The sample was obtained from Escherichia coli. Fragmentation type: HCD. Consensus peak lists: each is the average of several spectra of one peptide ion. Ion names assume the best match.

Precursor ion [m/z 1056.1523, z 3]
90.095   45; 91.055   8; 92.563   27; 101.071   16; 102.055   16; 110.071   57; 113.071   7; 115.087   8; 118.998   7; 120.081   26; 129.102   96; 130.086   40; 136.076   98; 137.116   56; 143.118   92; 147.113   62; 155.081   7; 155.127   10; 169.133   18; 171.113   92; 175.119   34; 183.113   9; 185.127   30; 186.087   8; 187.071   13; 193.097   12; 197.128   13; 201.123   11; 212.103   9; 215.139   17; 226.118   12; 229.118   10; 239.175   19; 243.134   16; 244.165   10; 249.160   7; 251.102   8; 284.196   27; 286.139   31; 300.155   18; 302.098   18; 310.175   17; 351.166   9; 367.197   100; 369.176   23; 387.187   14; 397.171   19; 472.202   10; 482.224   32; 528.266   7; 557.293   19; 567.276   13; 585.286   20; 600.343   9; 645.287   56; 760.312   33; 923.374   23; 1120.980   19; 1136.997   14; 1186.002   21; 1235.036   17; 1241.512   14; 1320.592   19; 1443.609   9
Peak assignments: Imm-E (102.055), Imm-H (110.071), Imm-F (120.081), y1-18 (129.102), y1-17 (130.086), Imm-Y (136.076), a2 (143.118), y1 (147.113), b2 (171.113), int VE-28 (201.123), int IE-28 (215.139), int VE (229.118), int IE (243.134), b3 (284.196), int DGI (286.139), int GIE (300.155), int EDG (302.098), y2 (310.175), y3 (367.197), y4 (482.224), b5 (528.266), a6 (557.293), b6-18 (567.276), b6 (585.286), y5 (645.287), y6 (760.312), y7 (923.374), y18^2 (1120.980), y20^2 (1235.036), y10 (1241.512), y12 (1443.609)
Interpretation: IGIEDGIVEFHRNNETTSCKYDYDGYK - 0.99
From protein: Metal-binding protein ZinT (zinT, P76344)
Position in protein: 108-134
Taxon: Escherichia coli
Residues the ladder does not order: I1-G2, E4-D5, V8-E9, F10-E15, S18-K20